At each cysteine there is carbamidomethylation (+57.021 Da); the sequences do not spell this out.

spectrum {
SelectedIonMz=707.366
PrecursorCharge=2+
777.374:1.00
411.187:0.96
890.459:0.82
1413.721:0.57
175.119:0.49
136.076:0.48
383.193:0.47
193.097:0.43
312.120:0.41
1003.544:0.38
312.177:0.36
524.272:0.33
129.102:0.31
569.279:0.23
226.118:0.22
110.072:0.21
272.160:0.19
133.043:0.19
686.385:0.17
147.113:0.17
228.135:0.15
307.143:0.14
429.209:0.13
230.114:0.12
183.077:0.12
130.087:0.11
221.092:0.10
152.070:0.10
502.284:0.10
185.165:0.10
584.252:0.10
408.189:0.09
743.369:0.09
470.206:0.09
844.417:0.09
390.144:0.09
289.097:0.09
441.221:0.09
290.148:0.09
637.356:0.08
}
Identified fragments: 175.12 (y(1)), 312.18 (y(2)), 441.22 (y(3)), 569.28 (y(4)), 777.37 (y(6)), 890.46 (y(7)), 1003.54 (y(8)), 183.08 (b(2)), 312.12 (b(3)), 411.19 (b(4)), 524.27 (b(5)), 637.36 (b(6)), 383.19 (a(4)), 1413.72 (p), 110.07 (H immonium)
Peptide: [-17.0265]-QAEVLLAHQEHR
Confidence in the match: confident, 99%
Formula: C61H96N20O19
Bonds covered: 9 of 11
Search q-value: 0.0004
Order taken from the database: Q1-A2, A7-H8

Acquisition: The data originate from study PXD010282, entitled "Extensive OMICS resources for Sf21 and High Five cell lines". Species in the dataset: Spodoptera frugiperda and Trichoplusia ni. Conditions of this sample: strain: Sf21; material: cells; extract: tryptic peptides, high pH reversed-phase prefractionated; method: MaxQuant Andromeda peak list, HCD FTMS. The protein sample was treated with trypsin for digestion. The software merged each recognised isotope cluster into one peak at charge 1.